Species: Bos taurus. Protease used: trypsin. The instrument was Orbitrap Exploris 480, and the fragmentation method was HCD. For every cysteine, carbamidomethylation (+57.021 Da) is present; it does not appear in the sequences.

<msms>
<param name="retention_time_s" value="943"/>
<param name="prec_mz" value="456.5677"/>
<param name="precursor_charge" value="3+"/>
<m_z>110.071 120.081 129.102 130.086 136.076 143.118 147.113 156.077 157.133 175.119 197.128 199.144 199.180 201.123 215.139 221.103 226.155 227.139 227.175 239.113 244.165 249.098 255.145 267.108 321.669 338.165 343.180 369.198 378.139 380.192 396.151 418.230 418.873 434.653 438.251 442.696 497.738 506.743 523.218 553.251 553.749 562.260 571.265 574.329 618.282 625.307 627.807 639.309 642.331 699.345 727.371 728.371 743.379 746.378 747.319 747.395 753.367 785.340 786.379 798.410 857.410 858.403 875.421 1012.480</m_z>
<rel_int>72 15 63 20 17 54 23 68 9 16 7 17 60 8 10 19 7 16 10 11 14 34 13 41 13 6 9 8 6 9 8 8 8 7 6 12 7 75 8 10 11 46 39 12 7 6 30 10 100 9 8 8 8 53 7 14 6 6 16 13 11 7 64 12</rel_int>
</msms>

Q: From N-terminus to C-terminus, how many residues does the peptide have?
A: The peptide is 12 residues long.

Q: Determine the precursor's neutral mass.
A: 1366.681 Da, i.e. (m/z − 1.00728) × 3.

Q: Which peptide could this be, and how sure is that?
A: IIEHEGDRPSSK
Chance of being right: 0.99

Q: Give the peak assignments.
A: {"imm(H)": 110.07, "y1-H2O": 129.10, "y1-NH3": 130.09, "y1": 147.11, "a2": 199.18, "b2": 227.18, "internal EH-CO": 239.11, "internal EH-H2O": 249.10, "internal EH": 267.11, "y9^3": 338.17, "internal EHE-H2O": 378.14, "internal IEH": 380.19, "internal EHE": 396.15, "y4": 418.23, "y11^3": 418.87, "y9-H2O^2": 497.74, "y9^2": 506.74, "y10-H2O^2": 562.26, "y10^2": 571.27, "y5": 574.33, "y11^2": 627.81, "y7-H2O": 728.37, "y7": 746.38, "y8-H2O": 857.41, "y8": 875.42, "y9": 1012.48}